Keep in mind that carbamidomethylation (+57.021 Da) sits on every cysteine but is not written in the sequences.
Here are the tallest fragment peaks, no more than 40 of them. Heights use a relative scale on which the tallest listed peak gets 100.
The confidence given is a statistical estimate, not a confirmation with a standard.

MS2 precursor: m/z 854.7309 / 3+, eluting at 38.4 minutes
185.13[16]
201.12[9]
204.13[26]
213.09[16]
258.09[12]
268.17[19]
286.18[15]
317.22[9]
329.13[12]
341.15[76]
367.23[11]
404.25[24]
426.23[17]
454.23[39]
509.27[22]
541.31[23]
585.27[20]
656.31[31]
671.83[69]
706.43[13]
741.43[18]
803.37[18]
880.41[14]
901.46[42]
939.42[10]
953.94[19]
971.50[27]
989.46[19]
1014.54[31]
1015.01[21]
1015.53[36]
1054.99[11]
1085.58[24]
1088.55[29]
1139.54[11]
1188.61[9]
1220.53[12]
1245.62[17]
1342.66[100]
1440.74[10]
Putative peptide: PDQLMAFGGSSEPCALCSLHSIGK
Estimated confidence: 99%
Not ruled out: -
Elemental formula: C108H172N30O36S3; Theoretical neutral mass: 2561.1713 Da; Mass error: -0.2 ppm; Matched intensity: 76%; Cleavages seen: 16 of 23; Taxon: Homo sapiens; Precursor neutral mass: 2561.171 Da
Assignments:
int AL: 185.13
int SL: 201.12
y2: 204.13
b2: 213.09
int PC: 258.09
y3: 317.22
int PCA: 329.13
b3: 341.15
y4: 404.25
a4: 426.23
b4: 454.23
y5: 541.31
b5: 585.27
b6: 656.31
y12++: 671.83
y7: 741.43
b7: 803.37
y17++: 880.41
y8: 901.46
y18++: 953.94
y19++: 989.46
y9: 1014.54
y20++: 1054.99
y10: 1085.58
b12: 1220.53
y11: 1245.62
y12: 1342.66

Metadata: Organism(s): Homo sapiens. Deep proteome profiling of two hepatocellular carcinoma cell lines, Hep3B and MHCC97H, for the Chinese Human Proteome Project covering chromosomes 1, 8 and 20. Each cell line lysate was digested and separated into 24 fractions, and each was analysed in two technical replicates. These are HCD spectra.